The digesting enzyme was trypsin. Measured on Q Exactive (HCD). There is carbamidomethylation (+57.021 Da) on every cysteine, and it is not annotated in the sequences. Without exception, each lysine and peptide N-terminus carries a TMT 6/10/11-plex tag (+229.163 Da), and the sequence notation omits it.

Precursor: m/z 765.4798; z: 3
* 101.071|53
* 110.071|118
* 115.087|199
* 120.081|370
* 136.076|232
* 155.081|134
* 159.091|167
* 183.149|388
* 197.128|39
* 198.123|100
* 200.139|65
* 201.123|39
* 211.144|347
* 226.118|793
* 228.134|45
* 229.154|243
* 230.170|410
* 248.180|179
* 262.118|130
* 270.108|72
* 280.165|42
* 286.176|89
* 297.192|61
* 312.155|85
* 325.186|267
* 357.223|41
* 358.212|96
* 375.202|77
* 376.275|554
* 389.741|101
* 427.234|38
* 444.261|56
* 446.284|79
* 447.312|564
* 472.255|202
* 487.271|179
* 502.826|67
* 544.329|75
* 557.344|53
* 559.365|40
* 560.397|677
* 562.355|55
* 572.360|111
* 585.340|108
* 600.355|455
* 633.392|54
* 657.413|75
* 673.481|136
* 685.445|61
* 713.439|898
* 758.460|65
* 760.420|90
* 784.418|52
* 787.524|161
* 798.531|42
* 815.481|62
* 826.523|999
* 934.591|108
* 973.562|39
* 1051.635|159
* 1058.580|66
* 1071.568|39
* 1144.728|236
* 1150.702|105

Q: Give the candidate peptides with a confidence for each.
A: EQLIIPQVPLFNILAK
Probability: 0.99
Also possible: nothing close

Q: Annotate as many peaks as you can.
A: y1 at 376.275 | y2 at 447.312 | y3 at 560.397 | y4 at 673.481 | y5 at 787.524 | y6 at 934.591 | y8 at 1144.728 | b2 at 487.271 | b3 at 600.355 | b4 at 713.439 | b5 at 826.523 | b7 at 1051.635 | b8 at 1150.702 | a3 at 572.360 | a4 at 685.445 | a5 at 798.531 | int. IP-CO at 183.149 | int. VP at 197.128 | int. PQ-CO at 198.123 | int. QV-CO at 200.139 | int. IP at 211.144 | int. PQ at 226.118 | int. QV at 228.134 | int. FN at 262.118 | int. PQV at 325.186 | int. PLF at 358.212 | int. LFN at 375.202 | int. PLFN at 472.255 | int. PLFNI at 585.340 | imm Q at 101.071 | imm F at 120.081 | whole tag at 230.170